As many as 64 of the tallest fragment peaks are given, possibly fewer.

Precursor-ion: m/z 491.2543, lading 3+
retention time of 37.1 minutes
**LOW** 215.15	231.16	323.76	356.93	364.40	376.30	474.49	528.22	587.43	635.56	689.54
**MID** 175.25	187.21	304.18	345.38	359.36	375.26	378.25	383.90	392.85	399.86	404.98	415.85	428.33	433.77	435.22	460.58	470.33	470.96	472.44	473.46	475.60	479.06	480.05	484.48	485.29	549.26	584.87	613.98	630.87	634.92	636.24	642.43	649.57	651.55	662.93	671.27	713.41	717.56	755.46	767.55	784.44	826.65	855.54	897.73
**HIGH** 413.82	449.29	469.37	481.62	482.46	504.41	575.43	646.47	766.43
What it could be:
* IGRDAEIAAAEAER (0.99)
Molecular formula: C60H102N20O23 | Calculated mass: 1470.7427 Da | Mass error: -1.1 ppm | Bond coverage: 9 of 13 | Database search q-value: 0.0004 | Measured neutral mass: 1470.741 Da | Stretches of unproven order: I1-G2, R3-E6
Peak identities: 175.25 = y1, 304.18 = y2, 359.36 = y7^2, 375.26 = y3, 376.30 = y3 iso1, 378.25 = b7^2, 404.98 = b8-H2O^2, 413.82 = b8^2, 415.85 = y8^2, 449.29 = b9^2, 504.41 = y4, 575.43 = y5, 584.87 = b12^2, 642.43 = b6, 646.47 = y6, 649.57 = b13^2, 651.55 = y12^2, 717.56 = y7, 755.46 = b7, 826.65 = b8

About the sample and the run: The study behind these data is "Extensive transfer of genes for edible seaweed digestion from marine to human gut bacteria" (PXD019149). The sample was prepared from Bacteroides thetaiotaomicron. Conditions of this sample: strain: 3731. Enzyme: trypsin. Acquired on LTQ Orbitrap Classic with CID. Fragment masses are of low resolution, good to about 0.5 m/z.